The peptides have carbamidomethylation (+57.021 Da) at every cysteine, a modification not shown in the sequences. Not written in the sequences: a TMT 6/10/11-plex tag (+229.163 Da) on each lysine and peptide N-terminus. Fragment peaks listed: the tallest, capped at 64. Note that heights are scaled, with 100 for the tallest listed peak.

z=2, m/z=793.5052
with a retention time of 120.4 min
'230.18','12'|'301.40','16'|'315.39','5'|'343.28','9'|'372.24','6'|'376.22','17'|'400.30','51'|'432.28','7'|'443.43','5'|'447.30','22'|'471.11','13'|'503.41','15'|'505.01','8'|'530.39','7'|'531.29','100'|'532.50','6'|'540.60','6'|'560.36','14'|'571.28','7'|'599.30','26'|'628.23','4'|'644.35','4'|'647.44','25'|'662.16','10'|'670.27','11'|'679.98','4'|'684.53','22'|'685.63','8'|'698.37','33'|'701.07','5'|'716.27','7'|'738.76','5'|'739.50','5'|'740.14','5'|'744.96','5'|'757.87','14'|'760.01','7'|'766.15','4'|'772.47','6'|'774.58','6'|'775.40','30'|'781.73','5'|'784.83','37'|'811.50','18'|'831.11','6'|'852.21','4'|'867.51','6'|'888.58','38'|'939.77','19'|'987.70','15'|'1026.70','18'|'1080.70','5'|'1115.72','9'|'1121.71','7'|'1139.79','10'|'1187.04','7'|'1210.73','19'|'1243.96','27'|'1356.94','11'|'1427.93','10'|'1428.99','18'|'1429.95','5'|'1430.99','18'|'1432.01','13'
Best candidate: IGAQVLQSLAK (very strong, 99%)
Calculated monoisotopic mass: 1584.9969 Da | Precursor mass error: -0.6 ppm | Explained intensity: 53% | Bonds covered: 10 of 10 | Protein match: Vacuolar protein 8 (PAPYR_4553, A0ABQ8UMI9) | Location: 890-900 | Organism: Paratrimastix pyriformis | Order not fixed by the main ion series: none
Peak assignments: 315.39 a1+; 343.28 b1+; 372.24 a2+; 376.22 y1+; 400.30 b2+; 443.43 a3+; 447.30 y2+; 471.11 b3+; 560.36 y3+; 571.28 a4+; 599.30 b4+; 647.44 y4+; 698.37 b5+; 775.40 y5+; 784.83 parent-H2O++; 811.50 b6+; 888.58 y6+; 939.77 b7+; 987.70 y7+; 1026.70 b8+; 1115.72 y8+; 1121.71 b9-H2O+; 1139.79 b9+; 1210.73 b10+; 1243.96 y10+

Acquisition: The sample under study is from Paratrimastix pyriformis. Recorded for this sample: material: cells; tmt channels: differential centrifugation subcellular fractions (LOPIT). The digestion used trypsin. Precursors were fragmented using CID; instrument: Orbitrap Fusion. Expect fragment mass errors of up to 0.5 m/z.